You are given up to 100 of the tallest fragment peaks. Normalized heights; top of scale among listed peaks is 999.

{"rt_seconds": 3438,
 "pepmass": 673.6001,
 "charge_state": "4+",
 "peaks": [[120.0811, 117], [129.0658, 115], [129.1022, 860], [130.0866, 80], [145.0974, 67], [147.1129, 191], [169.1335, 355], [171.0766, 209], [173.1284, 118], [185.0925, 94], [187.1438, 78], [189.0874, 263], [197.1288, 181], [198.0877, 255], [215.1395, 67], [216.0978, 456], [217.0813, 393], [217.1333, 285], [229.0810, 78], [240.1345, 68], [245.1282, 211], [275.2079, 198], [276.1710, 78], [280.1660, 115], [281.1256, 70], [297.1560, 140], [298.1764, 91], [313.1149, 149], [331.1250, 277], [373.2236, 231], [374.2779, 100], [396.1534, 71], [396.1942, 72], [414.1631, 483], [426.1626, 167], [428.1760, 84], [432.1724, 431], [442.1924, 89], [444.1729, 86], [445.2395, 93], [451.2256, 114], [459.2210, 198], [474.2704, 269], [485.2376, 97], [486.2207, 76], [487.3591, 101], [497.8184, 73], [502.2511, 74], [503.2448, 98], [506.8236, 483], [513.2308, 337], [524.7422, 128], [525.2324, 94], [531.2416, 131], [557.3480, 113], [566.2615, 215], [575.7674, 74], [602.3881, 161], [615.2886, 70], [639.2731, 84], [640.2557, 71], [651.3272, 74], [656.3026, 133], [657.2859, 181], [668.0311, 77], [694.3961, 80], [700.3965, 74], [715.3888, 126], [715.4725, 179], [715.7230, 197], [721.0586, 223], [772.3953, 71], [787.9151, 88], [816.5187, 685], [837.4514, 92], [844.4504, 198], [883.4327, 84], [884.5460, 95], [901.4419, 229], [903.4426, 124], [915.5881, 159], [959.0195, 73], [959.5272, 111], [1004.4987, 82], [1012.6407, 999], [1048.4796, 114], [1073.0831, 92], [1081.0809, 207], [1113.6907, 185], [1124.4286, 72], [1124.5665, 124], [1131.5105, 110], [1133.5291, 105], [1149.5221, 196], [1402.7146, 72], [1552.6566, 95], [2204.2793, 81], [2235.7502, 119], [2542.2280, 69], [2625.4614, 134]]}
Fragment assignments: immonium F at 120.0811, y1-H2O at 129.1022, y1-NH3 at 130.0866, y1 at 147.1129, int VP-CO at 169.1335, int PS at 185.0925, int TI-CO at 187.1438, a2 at 189.0874, int VP at 197.1288, int NT-H2O at 198.0877, int TI at 215.1395, int NT at 216.0978, b2 at 217.0813, int PF-CO at 217.1333, int PF at 245.1282, y2 at 275.2079, int FK at 276.1710, int TVP-H2O at 280.1660, int TVP at 298.1764, b3-H2O at 313.1149, b3 at 331.1250, int PFK at 373.2236, y3 at 374.2779, b4-H2O at 414.1631, int PSNE at 428.1760, b4 at 432.1724, int PFKT at 474.2704, y4 at 487.3591, y9-H2O^2 at 497.8184, a5 at 503.2448, y9^2 at 506.8236, b5-H2O at 513.2308, b5 at 531.2416, y10^2 at 557.3480, y5 at 602.3881, y6 at 715.4725, y19^3 at 721.0586, y7 at 816.5187, y15^2 at 844.4504, y8 at 915.5881, y17^2 at 959.0195, y17^2+i at 959.5272, b9 at 1004.4987, y9 at 1012.6407, y19^2 at 1081.0809, y10 at 1113.6907
Top candidate: TDNTVPFKTPSNEM[+15.9949]TPVTIDLVKK
Confidence: almost certain
Mods: oxidation on M14; Monoisotopic mass: 2690.3837 Da; Error: -4.6 ppm; Cleavages seen: 16 of 23; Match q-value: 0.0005; Species: Homo sapiens; Measured neutral mass: 2690.371 Da; Order not fixed by the main ion series: T1-D2, P6-F7, K8-T9, P10-M14

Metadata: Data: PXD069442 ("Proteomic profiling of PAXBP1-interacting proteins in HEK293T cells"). Sample: Homo sapiens. The study maps the protein interaction network of the spliceosome assembly factor PAXBP1 in HEK293T cells to understand how it mediates spliceosome assembly and alternative splicing. Sample details: strain: HEK293T; material: cells; extract: in-gel tryptic digest of gel slices. Digest: trypsin. Precursors were fragmented using HCD; instrument: Orbitrap Fusion.